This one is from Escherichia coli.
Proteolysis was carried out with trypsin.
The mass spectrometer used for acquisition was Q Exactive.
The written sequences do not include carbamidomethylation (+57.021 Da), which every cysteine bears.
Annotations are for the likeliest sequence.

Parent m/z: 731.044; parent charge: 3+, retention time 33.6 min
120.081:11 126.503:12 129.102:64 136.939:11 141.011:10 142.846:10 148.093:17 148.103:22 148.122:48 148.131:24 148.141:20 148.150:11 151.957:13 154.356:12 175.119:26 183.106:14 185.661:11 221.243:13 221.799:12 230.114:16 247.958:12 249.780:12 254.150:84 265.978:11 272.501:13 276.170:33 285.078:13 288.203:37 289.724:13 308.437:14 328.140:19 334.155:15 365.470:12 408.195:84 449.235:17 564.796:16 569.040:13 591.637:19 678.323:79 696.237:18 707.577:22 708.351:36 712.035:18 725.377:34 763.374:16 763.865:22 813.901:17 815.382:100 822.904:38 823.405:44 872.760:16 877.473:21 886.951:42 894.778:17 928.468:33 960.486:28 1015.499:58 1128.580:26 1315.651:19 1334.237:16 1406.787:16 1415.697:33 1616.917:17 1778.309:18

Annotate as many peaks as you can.
175.119 [y1 +R], 288.203 [y2 +L], 678.323 [y5 +CTE], 815.382 [y6 +H], 408.195 [y6^2], 928.468 [y7 +I], 1015.499 [y8 +S], 1128.580 [y9 +L], 564.796 [y9^2], 1415.697 [y12 +TGE], 708.351 [y12^2], 822.904 [y14^2 +TQ], 886.951 [y15^2 +K], 960.486 [y16^2 +F], 712.035 [y18^3 +TL], 877.473 [b8], 763.374 [y13-H2O^2], 763.865 [y13-NH3^2], 813.901 [y14-H2O^2], 254.150 [b3-H2O], 230.114 [int TQ], 276.170 [int FK], 120.081 [F immonium], 823.405 [y14^2 iso1]

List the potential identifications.
GTLFKTQTGELSIHCTELR - 99%